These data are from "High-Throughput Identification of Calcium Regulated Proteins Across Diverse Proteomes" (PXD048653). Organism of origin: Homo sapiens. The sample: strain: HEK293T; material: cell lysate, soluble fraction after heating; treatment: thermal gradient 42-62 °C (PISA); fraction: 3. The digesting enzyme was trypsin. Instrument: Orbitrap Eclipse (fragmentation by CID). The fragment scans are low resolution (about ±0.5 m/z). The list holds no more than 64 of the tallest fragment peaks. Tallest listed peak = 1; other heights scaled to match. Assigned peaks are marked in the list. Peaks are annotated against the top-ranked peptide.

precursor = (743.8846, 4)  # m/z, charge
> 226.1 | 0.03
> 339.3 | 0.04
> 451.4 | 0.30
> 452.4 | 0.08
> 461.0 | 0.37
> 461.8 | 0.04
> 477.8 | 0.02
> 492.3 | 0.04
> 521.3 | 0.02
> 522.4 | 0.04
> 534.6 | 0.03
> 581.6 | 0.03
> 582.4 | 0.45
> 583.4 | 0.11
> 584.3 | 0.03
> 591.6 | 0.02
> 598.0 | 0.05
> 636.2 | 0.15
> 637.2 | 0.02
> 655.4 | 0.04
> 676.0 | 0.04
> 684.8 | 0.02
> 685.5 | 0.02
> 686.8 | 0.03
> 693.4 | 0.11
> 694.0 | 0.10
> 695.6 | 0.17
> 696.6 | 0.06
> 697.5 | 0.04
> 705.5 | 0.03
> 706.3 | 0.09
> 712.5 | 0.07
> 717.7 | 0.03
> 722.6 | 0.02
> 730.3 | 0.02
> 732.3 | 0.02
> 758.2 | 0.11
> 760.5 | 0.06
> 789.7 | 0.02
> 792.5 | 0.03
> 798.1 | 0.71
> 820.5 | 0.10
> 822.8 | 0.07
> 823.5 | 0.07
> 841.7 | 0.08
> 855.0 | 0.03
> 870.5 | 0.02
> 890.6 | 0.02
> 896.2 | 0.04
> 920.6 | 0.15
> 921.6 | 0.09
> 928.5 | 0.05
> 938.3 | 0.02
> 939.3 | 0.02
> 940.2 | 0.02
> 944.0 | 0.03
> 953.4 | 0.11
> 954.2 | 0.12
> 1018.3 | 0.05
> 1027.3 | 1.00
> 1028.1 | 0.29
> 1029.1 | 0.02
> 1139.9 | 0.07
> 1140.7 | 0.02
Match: unidentified
Measured neutral mass: 2971.509 Da